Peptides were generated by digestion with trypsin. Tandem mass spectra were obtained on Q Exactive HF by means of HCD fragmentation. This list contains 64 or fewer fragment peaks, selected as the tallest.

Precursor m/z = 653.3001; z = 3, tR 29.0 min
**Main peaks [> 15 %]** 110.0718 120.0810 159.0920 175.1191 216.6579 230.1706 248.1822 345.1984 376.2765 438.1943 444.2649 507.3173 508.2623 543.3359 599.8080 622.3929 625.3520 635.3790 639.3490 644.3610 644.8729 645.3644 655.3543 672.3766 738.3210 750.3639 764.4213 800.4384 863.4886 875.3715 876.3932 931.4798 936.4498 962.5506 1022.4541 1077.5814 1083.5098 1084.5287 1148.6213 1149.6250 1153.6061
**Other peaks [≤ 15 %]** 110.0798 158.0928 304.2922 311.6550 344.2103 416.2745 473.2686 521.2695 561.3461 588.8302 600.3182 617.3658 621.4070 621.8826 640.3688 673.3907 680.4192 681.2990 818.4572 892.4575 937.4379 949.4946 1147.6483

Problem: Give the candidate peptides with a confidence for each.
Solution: (+229.16)-YDNQWFHGC(+57.02)TSTGR [very high]

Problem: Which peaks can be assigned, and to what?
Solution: 175.12 y1 | 521.27 y5 | 681.30 y6 | 738.32 y7 | 875.37 y8 | 438.19 y8(2+) | 1022.45 y9 | 508.26 b2 | 750.36 b4 | 936.45 b5 | 1083.51 b6 | 158.09 y1-17 | 110.07 imm H | 120.08 imm F | 159.09 imm W | 230.17 tag ion

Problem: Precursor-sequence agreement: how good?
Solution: The error is +2.3 ppm relative to the theoretical m/z of 653.2986.

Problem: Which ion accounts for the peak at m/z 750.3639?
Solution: The identity of the m/z 750.3639 peak is b4: the first 4 residues (YDNQ), charge 1+.

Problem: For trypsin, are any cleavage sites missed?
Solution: Zero.

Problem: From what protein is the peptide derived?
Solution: C-type mannose receptor 2 (Mrc2, Q4TU93), residues 192 to 205.